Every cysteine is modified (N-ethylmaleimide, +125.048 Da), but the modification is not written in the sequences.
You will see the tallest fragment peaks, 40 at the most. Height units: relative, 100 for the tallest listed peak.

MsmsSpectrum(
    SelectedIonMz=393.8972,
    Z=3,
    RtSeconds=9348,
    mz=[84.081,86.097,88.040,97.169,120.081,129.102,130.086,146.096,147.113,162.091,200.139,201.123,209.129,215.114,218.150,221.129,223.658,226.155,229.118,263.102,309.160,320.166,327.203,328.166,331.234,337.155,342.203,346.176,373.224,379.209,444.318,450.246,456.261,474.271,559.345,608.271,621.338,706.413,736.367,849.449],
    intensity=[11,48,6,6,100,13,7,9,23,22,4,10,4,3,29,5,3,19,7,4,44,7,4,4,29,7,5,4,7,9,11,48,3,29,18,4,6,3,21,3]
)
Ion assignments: y1 (147.113), y2 (218.150), y3 (331.234), y4 (444.318), y5 (559.345), y6 (706.413), b2 (226.155), b3 (327.203), b4 (474.271), b5 (621.338), b6 (736.367), b7 (849.449), y1-H2O (129.102), y1-NH3 (130.086), y2-H2O (200.139), y2-NH3 (201.123), b2-NH3 (209.129), b4-H2O (456.261), internal DI (229.118), internal FD (263.102), internal PTF-H2O (328.166), internal DIL (342.203), internal PTF (346.176), internal PTFFD (608.271), Imm-K-NH3 (84.081), Imm-L/I (86.097), Imm-D (88.040), Imm-F (120.081)
Suggested sequence: KPTFFDILAK (high, 99%)
Modifications: none
Formula: C58H90N12O14
Backbone bonds with an ion: 8 of 9
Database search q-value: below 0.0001
Source protein: Filamin-A (cher, Q9VEN1)
Residues: 373-382
Observed mass: 1178.670 Da

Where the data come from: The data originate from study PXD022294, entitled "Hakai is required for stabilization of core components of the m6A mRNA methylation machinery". The analysed material came from Drosophila melanogaster. Recorded for this sample: strain: S2R+; material: cells; genotype: control knockdown (lacZ dsRNA). Peptides were produced with trypsin as the protease. Fragmentation was carried out by HCD, with Q Exactive Plus as the instrument.